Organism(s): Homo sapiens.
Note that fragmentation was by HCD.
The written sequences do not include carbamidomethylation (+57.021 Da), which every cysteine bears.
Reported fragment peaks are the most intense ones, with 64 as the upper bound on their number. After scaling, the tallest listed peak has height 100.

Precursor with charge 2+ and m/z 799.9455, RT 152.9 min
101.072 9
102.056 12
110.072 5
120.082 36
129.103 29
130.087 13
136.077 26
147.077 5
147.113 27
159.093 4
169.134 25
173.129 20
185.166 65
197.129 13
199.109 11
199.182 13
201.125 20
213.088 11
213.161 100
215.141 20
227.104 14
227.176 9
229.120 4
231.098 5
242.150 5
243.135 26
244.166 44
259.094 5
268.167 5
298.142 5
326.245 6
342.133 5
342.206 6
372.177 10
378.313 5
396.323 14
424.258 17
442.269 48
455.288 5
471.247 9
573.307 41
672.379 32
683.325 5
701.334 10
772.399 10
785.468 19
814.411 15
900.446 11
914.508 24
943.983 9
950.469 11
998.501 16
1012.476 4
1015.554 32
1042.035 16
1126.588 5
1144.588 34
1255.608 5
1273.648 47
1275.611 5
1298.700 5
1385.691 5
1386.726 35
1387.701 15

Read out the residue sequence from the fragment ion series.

The precursor ion (m/z 799.9455, charge 2+) has a neutral mass of 1597.876 Da.

y-ion ladder, read starting at the C-terminus, from H2O plus a proton (19.018):
y1 147.113: +128.095 = K
y2 244.166: +97.053 = P
y4 442.269: +198.103 = tentatively P + T, order unknown
y5 573.307: +131.038 = M
y6 672.379: +99.072 = V
y7 785.468: +113.089 = L/I
y8 914.508: +129.040 = E
y9 1015.554: +101.046 = T
y10 1144.588: +129.034 = E
y11 1273.648: +129.060 = E
y12 1386.726: +113.078 = L/I
Last y ion to MH+: 212.16 = tentatively L/I + V, order unknown

b ladder, read from the N-terminal end, beginning with a proton (1.007):
b2 213.161: +212.154 = tentatively L/I + V, order unknown
b3 326.245: +113.084 = L/I
b4 455.288: +129.043 = E

Partial sequence: (212.154 Da)LEETELVM(198.103 Da)PK. I and L are not distinguished.

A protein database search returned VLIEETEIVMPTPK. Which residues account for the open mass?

- VL: calculated 212.152, observed 212.154
- PT: calculated 198.100, observed 198.103
Calculated mass 1597.864 Da; observed 1597.876 Da.

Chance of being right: 99%
Peak identities:
mz,ion
213.161,b2
185.166,a2
442.269,y4
1273.648,y11
244.166,y2
573.307,y5
1386.726,y12
1144.588,y10
672.379,y6
1015.554,y9
129.103,y1-H2O
147.113,y1
243.135,int. IE
914.508,y8
215.141,int. IE-CO
785.468,y7
424.258,y4-H2O
130.087,y1-NH3
199.182,int. LI-CO
102.056,imm. E
199.109,int. PT
213.088,int. ET-H2O
372.177,int. IEE
227.176,int. LI
326.245,b3
342.206,int. EIV
455.288,b4
259.094,int. EE
231.098,int. ET
1126.588,y10-H2O